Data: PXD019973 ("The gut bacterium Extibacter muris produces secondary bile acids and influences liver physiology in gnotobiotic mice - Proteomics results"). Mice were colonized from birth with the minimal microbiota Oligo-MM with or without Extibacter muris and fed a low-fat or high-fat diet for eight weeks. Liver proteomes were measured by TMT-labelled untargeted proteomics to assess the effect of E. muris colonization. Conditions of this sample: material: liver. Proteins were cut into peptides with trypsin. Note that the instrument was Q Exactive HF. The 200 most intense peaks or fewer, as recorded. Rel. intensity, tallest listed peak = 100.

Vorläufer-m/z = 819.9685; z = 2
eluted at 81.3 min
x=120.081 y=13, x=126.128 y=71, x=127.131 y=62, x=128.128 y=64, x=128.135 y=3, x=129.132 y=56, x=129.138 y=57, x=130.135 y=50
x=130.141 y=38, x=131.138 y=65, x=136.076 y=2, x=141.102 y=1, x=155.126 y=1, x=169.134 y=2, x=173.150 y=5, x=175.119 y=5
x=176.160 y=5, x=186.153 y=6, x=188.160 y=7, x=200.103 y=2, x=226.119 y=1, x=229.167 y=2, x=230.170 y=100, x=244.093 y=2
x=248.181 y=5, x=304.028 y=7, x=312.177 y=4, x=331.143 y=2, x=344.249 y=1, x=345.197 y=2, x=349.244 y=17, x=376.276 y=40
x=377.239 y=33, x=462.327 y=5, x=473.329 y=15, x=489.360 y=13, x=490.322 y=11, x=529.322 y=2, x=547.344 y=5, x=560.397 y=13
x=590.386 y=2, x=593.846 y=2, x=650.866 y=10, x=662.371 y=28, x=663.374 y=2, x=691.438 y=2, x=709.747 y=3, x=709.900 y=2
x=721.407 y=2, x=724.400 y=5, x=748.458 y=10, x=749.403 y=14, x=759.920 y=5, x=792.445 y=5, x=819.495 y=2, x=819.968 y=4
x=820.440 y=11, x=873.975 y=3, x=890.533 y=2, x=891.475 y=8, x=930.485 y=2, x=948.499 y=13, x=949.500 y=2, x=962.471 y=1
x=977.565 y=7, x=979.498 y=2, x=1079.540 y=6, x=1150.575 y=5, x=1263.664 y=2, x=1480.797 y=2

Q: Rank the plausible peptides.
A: [+229.1629]-FLGDSAAGMAIK[+229.1629], 0.99

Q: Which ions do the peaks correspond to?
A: 376.276 = y1, 489.360 = y2, 560.397 = y3, 691.438 = y4, 748.458 = y5, 890.533 = y7, 977.565 = y8, 377.239 = b1, 490.322 = b2, 547.344 = b3, 662.371 = b4, 749.403 = b5, 891.475 = b7, 948.499 = b8, 1079.540 = b9, 1150.575 = b10, 1263.664 = b11, 930.485 = b8-H2O, 349.244 = a1, 462.327 = a2, 721.407 = a5, 819.968 = p++, 200.103 = int(AAG), 331.143 = int(AAGM), 120.081 = Imm-F, 230.170 = whole tag, 126.128 = tag reporter, 127.131 = tag reporter, 128.128 = tag reporter, 128.135 = tag reporter, 129.132 = tag reporter, 129.138 = tag reporter, 130.135 = tag reporter, 130.141 = tag reporter, 131.138 = tag reporter, 663.374 = b4 isotope, 949.500 = b8 isotope

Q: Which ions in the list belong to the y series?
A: y1, y2, y3, y4, y5, y7 and y8.